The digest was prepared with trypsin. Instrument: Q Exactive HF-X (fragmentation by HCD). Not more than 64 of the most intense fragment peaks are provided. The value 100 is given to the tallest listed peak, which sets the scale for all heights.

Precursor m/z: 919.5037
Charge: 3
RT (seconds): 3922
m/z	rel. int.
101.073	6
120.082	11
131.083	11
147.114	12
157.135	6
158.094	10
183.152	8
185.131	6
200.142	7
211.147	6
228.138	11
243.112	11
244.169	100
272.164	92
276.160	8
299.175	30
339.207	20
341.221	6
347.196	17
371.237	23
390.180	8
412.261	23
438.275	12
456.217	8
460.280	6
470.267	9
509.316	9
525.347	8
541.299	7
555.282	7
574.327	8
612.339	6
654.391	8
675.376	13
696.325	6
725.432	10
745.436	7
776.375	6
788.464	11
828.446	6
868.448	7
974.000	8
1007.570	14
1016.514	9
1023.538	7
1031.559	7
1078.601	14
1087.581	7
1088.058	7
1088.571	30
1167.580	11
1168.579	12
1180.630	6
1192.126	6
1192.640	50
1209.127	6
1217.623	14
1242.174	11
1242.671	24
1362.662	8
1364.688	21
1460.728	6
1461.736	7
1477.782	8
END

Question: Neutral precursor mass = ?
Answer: It is 2755.489 Da, since (m/z − 1.00728) × 3 gives that value.

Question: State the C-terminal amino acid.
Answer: K, lysine.

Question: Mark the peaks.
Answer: {"y(1) +K": 147.114, "y(2) +E": 276.160, "y(3) +A": 347.196, "y(4) +L": 460.280, "y(5) +N": 574.327, "y(6) +T": 675.376, "y(7) +L": 788.464, "y(9) +NE": 1031.559, "y(10) +G": 1088.571, "y(11) +E": 1217.623, "y(12) +F": 1364.688, "y(13) +I": 1477.782, "b(2) +AI": 185.131, "b(3) +N": 299.175, "b(4) +L": 412.261, "b(5) +L": 525.347, "b(6) +E": 654.391, "b(7) +A": 725.432, "b(12)": 1180.630, "y(13)-NH3": 1460.728, "a(2)": 157.135, "internal-INL": 341.221, "internal-PTAGE": 456.217, "internal-NLLE": 470.267, "internal-PTAGEV": 555.282, "imm. F": 120.082, "y(13)-NH3 13C": 1461.736}

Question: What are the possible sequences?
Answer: AINLLEAPTAGEVIFEGNELTNLAEK, 90%

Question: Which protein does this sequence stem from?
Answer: Amino acid ABC transporter ATP-binding protein (KII88_04520, A0AB35FYN9, Leuconostoc gelidum), residues 49 to 74 (not unique: other genes encoding it, 1).

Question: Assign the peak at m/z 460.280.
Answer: m/z 460.280, ion y(4), the last 4 residues (LAEK), charge 1+.

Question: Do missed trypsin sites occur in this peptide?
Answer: Missed sites: 0.